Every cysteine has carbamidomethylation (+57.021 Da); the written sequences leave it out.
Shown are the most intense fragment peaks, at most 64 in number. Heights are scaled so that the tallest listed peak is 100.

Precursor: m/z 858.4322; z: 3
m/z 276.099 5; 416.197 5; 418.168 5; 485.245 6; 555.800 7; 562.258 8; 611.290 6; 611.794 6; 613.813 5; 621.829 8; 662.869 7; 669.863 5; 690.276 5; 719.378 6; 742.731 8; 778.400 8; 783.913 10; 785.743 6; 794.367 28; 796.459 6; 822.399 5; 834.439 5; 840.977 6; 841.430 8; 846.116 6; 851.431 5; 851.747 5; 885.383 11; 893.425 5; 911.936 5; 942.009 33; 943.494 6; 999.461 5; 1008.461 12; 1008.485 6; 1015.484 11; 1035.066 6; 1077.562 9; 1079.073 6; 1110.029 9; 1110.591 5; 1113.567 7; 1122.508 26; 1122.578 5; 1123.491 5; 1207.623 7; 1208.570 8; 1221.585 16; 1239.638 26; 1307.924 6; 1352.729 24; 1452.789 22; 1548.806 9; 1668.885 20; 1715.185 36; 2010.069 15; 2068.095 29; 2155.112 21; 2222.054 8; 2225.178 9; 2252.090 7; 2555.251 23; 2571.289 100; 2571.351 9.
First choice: IIKPADSAWQEIVNDVDEEVFR 90%
Bonds covered: 10 of 21
Order not fixed by the main ion series: I1-K3, P4-A8, W9-Q10, D17-V20, F21-R22
Labelled peaks:
m/z 276.099 5 [none]; 416.197 5 [none]; 418.168 5 [none]; 485.245 6 [none]; 555.800 7 [b_10^2]; 562.258 8 [none]; 611.290 6 [y_10^2]; 611.794 6 [y_10^2 M+1]; 613.813 5 [none]; 621.829 8 [none]; 662.869 7 [none]; 669.863 5 [none]; 690.276 5 [none]; 719.378 6 [none]; 742.731 8 [none]; 778.400 8 [none]; 783.913 10 [none]; 785.743 6 [none]; 794.367 28 [y_6]; 796.459 6 [b_8]; 822.399 5 [none]; 834.439 5 [none]; 840.977 6 [none]; 841.430 8 [none]; 846.116 6 [none]; 851.431 5 [none]; 851.747 5 [none]; 885.383 11 [none]; 893.425 5 [y_7]; 911.936 5 [none]; 942.009 33 [none]; 943.494 6 [none]; 999.461 5 [none]; 1008.461 12 [y_8]; 1008.485 6 [none]; 1015.484 11 [none]; 1035.066 6 [none]; 1077.562 9 [none]; 1079.073 6 [none]; 1110.029 9 [y_19^2]; 1110.591 5 [b_10]; 1113.567 7 [none]; 1122.508 26 [y_9]; 1122.578 5 [none]; 1123.491 5 [none]; 1207.623 7 [none]; 1208.570 8 [none]; 1221.585 16 [y_10]; 1239.638 26 [b_11]; 1307.924 6 [none]; 1352.729 24 [b_12]; 1452.789 22 [none]; 1548.806 9 [b_14-17]; 1668.885 20 [none]; 1715.185 36 [none]; 2010.069 15 [none]; 2068.095 29 [none]; 2155.112 21 [none]; 2222.054 8 [none]; 2225.178 9 [none]; 2252.090 7 [b_20]; 2555.251 23 [none]; 2571.289 100 [none]; 2571.351 9 [none].

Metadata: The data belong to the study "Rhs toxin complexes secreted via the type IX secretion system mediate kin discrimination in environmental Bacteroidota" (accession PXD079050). Source organism: Chryseobacterium nematophagum. Experimental condition: material: culture supernatant (secreted proteins); time: overnight culture; extract: TCA precipitation. The digest was prepared with trypsin. Recorded on timsTOF HT.